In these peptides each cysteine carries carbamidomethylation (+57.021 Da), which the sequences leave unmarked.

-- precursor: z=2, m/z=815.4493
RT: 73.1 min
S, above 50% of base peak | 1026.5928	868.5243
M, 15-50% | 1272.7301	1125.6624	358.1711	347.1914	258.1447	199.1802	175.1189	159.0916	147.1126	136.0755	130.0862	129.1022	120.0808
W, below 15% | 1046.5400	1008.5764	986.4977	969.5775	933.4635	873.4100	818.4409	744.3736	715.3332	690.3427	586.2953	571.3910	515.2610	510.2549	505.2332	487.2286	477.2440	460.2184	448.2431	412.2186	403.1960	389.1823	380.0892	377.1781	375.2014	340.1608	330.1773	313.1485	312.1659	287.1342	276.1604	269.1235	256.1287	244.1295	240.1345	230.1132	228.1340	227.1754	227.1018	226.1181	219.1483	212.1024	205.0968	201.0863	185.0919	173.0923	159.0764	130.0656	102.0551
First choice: GATGAFVGTPAEVALIR
Match probability: 0.99
Other possibilities: none
Modifications: none
Precursor error: -2.8 ppm
Matched intensity: 60%
Bond coverage: 9 of 16
Measured neutral mass: 1628.884 Da
Ion assignments: E immonium = 102.06 | F immonium = 120.08 | internal TG = 159.08 | internal AT = 173.09 | y1 = 175.12 | internal LI-CO = 199.18 | internal AE = 201.09 | b3-H2O = 212.10 | internal LI = 227.18 | b3 = 230.11 | internal VGT-H2O = 240.13 | internal GTP = 256.13 | internal VGT = 258.14 | b4-H2O = 269.12 | b4 = 287.13 | a5 = 330.18 | b5-H2O = 340.16 | b5 = 358.17 | internal GAFV = 375.20 | b6-H2O = 487.23 | y5 = 571.39 | b7-H2O = 586.30 | b9-H2O = 744.37 | y8 = 868.52 | y9 = 969.58 | y10-H2O = 1008.58 | y10 = 1026.59 | y11 = 1125.66 | y12 = 1272.73

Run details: The biological material was derived from Homo sapiens. Conditions of this sample: material: colon tissue; method: LC-MS/MS, Q Exactive HF. Fragmentation was done with HCD.